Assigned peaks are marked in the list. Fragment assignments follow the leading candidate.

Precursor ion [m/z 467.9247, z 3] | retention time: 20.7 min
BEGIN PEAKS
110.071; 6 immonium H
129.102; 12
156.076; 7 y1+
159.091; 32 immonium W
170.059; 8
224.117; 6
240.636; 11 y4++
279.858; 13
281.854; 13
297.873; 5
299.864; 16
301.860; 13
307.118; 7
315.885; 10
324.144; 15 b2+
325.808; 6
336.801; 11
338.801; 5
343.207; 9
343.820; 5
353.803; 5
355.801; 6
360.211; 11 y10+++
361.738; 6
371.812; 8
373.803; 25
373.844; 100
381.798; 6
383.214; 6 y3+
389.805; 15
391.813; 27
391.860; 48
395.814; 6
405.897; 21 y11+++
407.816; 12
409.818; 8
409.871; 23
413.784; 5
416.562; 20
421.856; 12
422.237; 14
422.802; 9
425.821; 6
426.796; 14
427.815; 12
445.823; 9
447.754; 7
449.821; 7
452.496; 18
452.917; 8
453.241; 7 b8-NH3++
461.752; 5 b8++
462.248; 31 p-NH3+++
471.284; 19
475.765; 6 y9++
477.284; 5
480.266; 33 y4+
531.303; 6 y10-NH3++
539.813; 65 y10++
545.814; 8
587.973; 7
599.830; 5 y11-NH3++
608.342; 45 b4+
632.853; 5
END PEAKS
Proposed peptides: {"WHKRGGSLPARH": 0.99}
Elemental formula: C62H96N24O14
Share of listed intensity explained: 34%
Bond coverage: 7 of 11
Residues whose order the peaks leave open: G5-L8, A10-R11

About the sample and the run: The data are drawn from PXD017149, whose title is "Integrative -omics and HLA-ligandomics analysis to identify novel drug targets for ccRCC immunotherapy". The specimen is from Homo sapiens. Experimental condition: material: tumor tissue; clinical group: clear cell renal cell carcinoma; extract: HLA class II peptides (Tü39 and L243 immunoprecipitation). The peptides went into the measurement without being digested by a protease. Peptides were fragmented with HCD and the spectra were recorded on LTQ Orbitrap.